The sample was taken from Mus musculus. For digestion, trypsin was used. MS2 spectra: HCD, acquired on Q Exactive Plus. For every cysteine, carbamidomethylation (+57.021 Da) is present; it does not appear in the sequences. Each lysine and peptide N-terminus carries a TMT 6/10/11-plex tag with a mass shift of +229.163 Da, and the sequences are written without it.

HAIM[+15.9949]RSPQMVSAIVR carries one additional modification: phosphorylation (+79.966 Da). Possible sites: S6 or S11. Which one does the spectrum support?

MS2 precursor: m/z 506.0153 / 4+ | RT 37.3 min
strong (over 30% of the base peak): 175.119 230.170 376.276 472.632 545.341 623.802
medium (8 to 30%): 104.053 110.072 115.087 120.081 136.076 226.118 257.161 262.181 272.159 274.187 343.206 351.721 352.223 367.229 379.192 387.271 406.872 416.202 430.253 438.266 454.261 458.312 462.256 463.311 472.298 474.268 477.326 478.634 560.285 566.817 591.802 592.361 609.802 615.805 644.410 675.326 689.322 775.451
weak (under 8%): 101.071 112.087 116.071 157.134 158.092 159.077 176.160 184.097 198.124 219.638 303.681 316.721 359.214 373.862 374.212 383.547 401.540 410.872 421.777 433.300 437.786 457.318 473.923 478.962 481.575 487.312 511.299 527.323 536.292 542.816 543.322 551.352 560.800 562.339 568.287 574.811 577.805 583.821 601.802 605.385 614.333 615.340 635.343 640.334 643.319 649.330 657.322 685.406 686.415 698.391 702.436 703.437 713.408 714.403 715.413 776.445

On the basis of y5 at 545.341, b8^2 at 623.802 and y6 at 644.410, the site that fits is S6, not S11. The modification lies on S6, hence HAIM[+15.9949]RS[+79.9663]PQMVSAIVR.

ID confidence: 0.90
Not ruled out: HAIMRS[+79.9663]PQM[+15.9949]VSAIVR, probability 0.10
Explained peaks under the best match:
101.071 → Q immonium
104.053 → M immonium
110.072 → H immonium
112.087 → R-NH3 immonium
158.092 → y1-NH3
175.119 → y1
219.638 → b2^2
230.170 → tag ion
257.161 → y2-NH3
272.159 → int SAI
274.187 → y2
367.229 → b1
387.271 → y3
416.202 → b8^3
438.266 → b2
458.312 → y4
462.256 → b6-H3PO4^2
545.341 → y5
551.352 → b3
574.811 → b8-H3PO4^2
623.802 → b8^2
640.334 → b9-H3PO4^2
644.410 → y6
689.322 → b9^2
698.391 → b4
775.451 → y7